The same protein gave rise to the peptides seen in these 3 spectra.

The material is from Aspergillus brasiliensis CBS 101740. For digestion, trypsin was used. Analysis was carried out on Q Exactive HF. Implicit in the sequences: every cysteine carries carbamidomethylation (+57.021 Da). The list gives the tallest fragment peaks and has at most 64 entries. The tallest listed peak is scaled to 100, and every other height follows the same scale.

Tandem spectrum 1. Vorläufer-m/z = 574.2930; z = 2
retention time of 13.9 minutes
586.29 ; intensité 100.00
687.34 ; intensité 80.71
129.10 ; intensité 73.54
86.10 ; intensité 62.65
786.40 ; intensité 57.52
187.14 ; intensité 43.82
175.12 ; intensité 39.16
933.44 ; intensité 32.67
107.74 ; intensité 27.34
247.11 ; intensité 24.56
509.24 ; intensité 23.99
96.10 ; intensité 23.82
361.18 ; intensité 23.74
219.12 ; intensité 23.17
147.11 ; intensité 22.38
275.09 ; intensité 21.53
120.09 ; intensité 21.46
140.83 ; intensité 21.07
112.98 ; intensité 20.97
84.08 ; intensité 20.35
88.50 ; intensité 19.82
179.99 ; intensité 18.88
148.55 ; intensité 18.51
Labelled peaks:
y1 +R 175.12
y3 +GE 361.18
y5 +PQ 586.29
y6 +T 687.34
y7 +V 786.40
y8 +M(+15.99) 933.44
y9-NH3++ 509.24
a2 187.14
internal M(+15.99)V-CO 219.12
internal M(+15.99)V 247.11
immonium L/I 86.10
Possible identities: {"ITM(+15.99)VTPQGER": 0.99}

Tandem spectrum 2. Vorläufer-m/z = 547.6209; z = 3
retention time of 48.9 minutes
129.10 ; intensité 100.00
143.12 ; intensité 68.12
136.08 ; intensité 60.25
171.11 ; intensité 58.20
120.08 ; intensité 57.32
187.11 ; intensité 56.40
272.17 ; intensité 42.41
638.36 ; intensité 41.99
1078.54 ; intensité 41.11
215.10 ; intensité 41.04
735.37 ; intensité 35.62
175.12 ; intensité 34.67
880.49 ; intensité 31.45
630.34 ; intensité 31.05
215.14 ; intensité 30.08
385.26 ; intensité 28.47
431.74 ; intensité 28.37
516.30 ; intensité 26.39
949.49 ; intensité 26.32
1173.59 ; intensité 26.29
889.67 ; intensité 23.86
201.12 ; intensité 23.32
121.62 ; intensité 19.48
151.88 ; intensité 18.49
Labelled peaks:
y1 +R 175.12
y2 +P 272.17
y3 +L 385.26
y4 +M 516.30
y5 +N 630.34
y8 +FTA 949.49
y9 +E 1078.54
b2 +VA 171.11
a2 143.12
immonium F 120.08
immonium Y 136.08
Possible identities: {"VATYKEFTANMLPR": 0.99}

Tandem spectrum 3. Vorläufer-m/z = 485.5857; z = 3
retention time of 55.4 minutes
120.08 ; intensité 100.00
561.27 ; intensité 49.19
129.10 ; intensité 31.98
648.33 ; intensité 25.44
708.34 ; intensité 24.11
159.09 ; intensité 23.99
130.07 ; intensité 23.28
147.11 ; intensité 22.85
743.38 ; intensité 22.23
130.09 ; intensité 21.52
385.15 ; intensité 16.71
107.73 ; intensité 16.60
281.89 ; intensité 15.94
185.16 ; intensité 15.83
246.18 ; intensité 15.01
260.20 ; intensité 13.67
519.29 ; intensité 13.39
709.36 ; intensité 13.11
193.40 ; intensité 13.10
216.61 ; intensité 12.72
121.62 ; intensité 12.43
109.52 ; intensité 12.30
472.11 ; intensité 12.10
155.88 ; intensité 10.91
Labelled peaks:
y1 +K 147.11
y2 +V 246.18
y4 +SW 519.29
y5 +E 648.33
b4 561.27
b5 +F 708.34
y1-H2O 129.10
y1-NH3 130.09
immonium F 120.08
immonium W 159.09
Possible identities: {"QRFEFVESWVK": 0.99}

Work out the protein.
1,4-alpha-glucan-branching enzyme (ASPBRDRAFT_165825, A0A1L9UZT2).

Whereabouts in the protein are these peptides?
QRFEFVESWVK (36-46), ITMVTPQGER (132-141), VATYKEFTANMLPR (204-217).

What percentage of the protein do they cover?
Covered residues: 35/692 (5%).